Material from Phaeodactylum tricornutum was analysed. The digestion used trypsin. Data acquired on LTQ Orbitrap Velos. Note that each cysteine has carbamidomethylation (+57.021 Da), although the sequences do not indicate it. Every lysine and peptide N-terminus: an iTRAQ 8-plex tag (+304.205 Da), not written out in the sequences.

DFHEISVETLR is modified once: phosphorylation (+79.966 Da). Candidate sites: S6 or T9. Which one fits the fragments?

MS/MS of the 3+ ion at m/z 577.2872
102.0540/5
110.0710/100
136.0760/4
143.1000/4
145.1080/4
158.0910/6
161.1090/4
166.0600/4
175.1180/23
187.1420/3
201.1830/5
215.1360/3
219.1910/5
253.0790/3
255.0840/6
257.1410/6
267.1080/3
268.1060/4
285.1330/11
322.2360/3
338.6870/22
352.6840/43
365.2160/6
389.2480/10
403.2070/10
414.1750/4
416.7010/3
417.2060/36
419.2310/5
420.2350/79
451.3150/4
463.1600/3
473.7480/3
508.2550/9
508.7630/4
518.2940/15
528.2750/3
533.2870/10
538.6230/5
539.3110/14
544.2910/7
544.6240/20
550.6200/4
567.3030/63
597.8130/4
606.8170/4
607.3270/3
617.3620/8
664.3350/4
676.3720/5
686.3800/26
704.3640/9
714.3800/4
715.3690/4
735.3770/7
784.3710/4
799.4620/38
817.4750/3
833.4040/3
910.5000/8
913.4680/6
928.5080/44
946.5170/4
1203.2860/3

The fragment evidence, y3 at 389.2480, y4 at 518.2940 and y5 at 617.3620, agrees with S6 but not with T9. The modification is placed on S6, which gives DFHEIS[+79.9663]VETLR.

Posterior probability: 99%
Interpreted peaks: y1 (175.12) | y3 (389.25) | y4 (518.29) | y5 (617.36) | b1 (420.24) | b2 (567.30) | b3 (704.36) | b3 2+ (352.68) | b4 (833.40) | b4 2+ (417.21) | b5 2+ (473.75) | y1-NH3 (158.09) | y6-H3PO4 (686.38) | y7-H3PO4 (799.46) | y8-H3PO4 (928.51) | y9-H3PO4 2+ (533.29) | y10-H3PO4 2+ (606.82) | b6-H3PO4 2+ (508.26) | a2 (539.31) | a3 (676.37) | precursor-H3PO4 3+ (544.62) | internal TL-CO (187.14) | internal TL (215.14) | internal HE (267.11) | internal FH (285.13) | internal FHE (414.18) | Imm-E (102.05) | Imm-H (110.07)